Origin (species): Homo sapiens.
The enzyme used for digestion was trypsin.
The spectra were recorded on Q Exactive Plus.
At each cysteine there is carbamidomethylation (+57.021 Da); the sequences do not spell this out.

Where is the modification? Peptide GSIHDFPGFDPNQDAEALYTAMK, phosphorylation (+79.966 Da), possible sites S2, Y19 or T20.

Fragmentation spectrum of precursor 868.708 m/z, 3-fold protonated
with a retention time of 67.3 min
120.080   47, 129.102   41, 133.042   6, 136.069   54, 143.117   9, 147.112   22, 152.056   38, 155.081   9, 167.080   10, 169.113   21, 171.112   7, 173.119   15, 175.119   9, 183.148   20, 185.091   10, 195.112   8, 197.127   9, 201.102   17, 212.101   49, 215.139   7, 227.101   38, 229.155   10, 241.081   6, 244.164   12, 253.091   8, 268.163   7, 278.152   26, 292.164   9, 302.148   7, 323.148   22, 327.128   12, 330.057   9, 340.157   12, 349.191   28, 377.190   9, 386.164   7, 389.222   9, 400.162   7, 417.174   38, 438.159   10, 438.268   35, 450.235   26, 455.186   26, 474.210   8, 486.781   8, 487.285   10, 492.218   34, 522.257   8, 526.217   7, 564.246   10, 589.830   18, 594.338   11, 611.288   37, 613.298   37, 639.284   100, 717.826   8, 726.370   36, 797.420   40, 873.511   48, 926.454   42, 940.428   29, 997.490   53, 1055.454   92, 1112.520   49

Site = S2; peptide = GS[+79.9663]IHDFPGFDPNQDAEALYTAMK. Judged by y8 at 926.454, y9 at 997.490 and y10 at 1112.520, the fit is to S2 and not to Y19. Checked against y8 at 926.454, y9 at 997.490 and y10 at 1112.520: S2 fits, no fit for T20.

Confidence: near certain
Peak identities: 147.112: y1 +K | 278.152: y2 +M | 349.191: y3 +A | 450.235: y4 +T | 613.298: y5 +Y | 726.370: y6 +L | 797.420: y7 +A | 926.454: y8 +E | 997.490: y9 +A | 1112.520: y10 +D | 129.102: y1-H2O | 717.826: y13-NH3++ | 377.190: b4-H3PO4 | 492.218: b5-H3PO4 | 639.284: b6-H3PO4 | 940.428: b9-H3PO4 | 1055.454: b10-H3PO4 | 155.081: int. PG | 212.101: int. PN | 253.091: int. HD | 302.148: int. FPG | 327.128: int. DPN | 340.157: int. PNQ | 417.174: int. DFPG | 455.186: int. DPNQ | 120.080: imm(F)